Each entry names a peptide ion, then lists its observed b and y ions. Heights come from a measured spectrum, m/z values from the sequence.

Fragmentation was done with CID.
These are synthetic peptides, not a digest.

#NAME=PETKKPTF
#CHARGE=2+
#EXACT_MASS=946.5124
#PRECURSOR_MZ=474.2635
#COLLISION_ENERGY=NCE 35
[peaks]
166.086 | 196 y_1
227.103 | 375 b_2
267.134 | 71 y_2
328.150 | 71 b_3
361.216 | 71 y_6^2+
364.187 | 196 y_3
391.724 | 1000 b_7^2+
425.737 | 89 y_7^2+
456.245 | 964 b_4
492.282 | 125 y_4
584.340 | 89 b_5
620.377 | 71 y_5
681.393 | 36 b_6
721.424 | 643 y_6
782.441 | 411 b_7
850.467 | 71 y_7

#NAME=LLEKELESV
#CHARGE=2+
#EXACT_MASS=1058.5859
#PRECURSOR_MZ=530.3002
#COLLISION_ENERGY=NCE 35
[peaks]
205.118 | 328 y_2
227.175 | 343 b_2
242.660 | 60 b_4^2+
334.161 | 90 y_3
356.218 | 149 b_3
417.216 | 60 y_7^2+
428.245 | 45 b_7^2+
447.245 | 45 y_4
471.761 | 388 b_8^2+
473.758 | 134 y_8^2+
484.313 | 134 b_4
576.288 | 30 y_5
613.356 | 45 b_5
704.383 | 134 y_6
726.440 | 328 b_6
833.425 | 1000 y_7
855.482 | 687 b_7
942.514 | 224 b_8
946.509 | 60 y_8

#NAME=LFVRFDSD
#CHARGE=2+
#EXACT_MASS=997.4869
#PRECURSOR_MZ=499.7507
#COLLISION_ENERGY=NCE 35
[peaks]
221.077 | 90 y_2
261.160 | 340 b_2
336.104 | 10 y_3
360.228 | 50 b_3
369.674 | 30 y_6^2+
389.716 | 30 b_6^2+
433.232 | 140 b_7^2+
443.209 | 310 y_7^2+
483.172 | 150 y_4
516.329 | 90 b_4
639.273 | 190 y_5
663.398 | 60 b_5
738.342 | 1000 y_6
778.425 | 230 b_6
865.457 | 140 b_7
885.410 | 100 y_7